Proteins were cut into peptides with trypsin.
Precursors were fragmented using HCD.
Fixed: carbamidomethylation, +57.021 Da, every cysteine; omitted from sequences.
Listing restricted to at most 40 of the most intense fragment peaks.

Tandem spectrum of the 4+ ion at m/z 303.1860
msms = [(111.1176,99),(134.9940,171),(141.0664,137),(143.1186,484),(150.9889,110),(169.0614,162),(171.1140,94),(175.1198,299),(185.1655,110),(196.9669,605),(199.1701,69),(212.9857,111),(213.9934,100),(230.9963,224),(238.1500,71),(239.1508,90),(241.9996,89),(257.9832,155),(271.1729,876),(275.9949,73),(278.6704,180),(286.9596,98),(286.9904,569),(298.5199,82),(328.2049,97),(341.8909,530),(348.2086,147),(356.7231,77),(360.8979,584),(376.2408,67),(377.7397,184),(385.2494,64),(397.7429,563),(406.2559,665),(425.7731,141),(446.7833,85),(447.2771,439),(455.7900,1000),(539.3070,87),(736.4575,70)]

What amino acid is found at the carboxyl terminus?
Arginine [R].

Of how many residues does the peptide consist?
Residues: 10.

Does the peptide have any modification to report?
No, none.

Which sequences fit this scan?
EGLVVRPQRR [99%]

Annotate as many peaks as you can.
mz,ion
143.12,int GL-CO
169.06,b2-H2O
171.11,int GL
175.12,y1
238.15,y5^3+
271.17,y6^3+
278.67,y4^2+
341.89,y8^3+
348.21,y5-NH3^2+
356.72,y5^2+
360.90,y9^3+
397.74,y6-NH3^2+
406.26,y6^2+
447.28,y7-NH3^2+
455.79,y7^2+
539.31,y4-NH3

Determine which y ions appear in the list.
y1, y4, y5, y6, y7, y8 and y9.

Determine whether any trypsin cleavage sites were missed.
1 (after R9).

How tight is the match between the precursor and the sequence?
Compared with the calculated m/z (303.1848), the error amounts to +3.9 ppm.

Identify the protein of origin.
Small ribosomal subunit protein mS26 (MRPS26, Q9BYN8), residues 194 to 203.